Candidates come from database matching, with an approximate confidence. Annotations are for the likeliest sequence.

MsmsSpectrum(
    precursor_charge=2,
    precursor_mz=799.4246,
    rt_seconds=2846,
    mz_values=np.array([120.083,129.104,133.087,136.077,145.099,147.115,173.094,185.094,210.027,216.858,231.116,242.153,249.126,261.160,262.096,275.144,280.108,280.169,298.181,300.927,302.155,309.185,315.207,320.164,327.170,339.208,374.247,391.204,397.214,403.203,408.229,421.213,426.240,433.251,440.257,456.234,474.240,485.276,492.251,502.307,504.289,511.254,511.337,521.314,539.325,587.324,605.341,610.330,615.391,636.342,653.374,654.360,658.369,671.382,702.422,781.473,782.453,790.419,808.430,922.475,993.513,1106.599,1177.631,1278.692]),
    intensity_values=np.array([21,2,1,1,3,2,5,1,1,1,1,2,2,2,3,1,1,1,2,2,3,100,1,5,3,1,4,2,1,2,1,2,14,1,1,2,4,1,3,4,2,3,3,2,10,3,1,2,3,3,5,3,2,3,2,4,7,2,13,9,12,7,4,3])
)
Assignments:
120.083,immonium F
129.104,y1-18
136.077,immonium Y
145.099,a2
147.115,y1
173.094,b2
280.169,internal PTV-18
298.181,internal PTV
302.155,b3-18
320.164,b3
391.204,internal AFTA
397.214,y3
403.203,b4-18
421.213,b4
433.251,internal FTAL
474.240,b5-18
492.251,b5
511.254,y4
587.324,b6-18
605.341,b6
610.330,y5
658.369,b7-18
790.419,b8
808.430,y7
922.475,y8
993.513,y9
1106.599,y10
1177.631,y11
1278.692,y12
Possible sequences: {"TAFTALANPTVNSYK": "near certain"}
Modifications: none | Calculated monoisotopic mass: 1596.8148 Da | Precursor mass error: +12.4 ppm | Intensity explained: 38% | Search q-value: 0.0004 | Measured neutral mass: 1596.835 Da | Stretches of unproven order: T1-A2, P9-T10, S13-Y14

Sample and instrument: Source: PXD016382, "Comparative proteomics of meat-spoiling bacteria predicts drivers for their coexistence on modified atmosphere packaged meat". Sample details: material: bacterial cells; medium: meat simulation medium; time: exponential growth phase. For digestion, trypsin was used. Note that the data were acquired on Q Exactive HF-X with HCD fragmentation.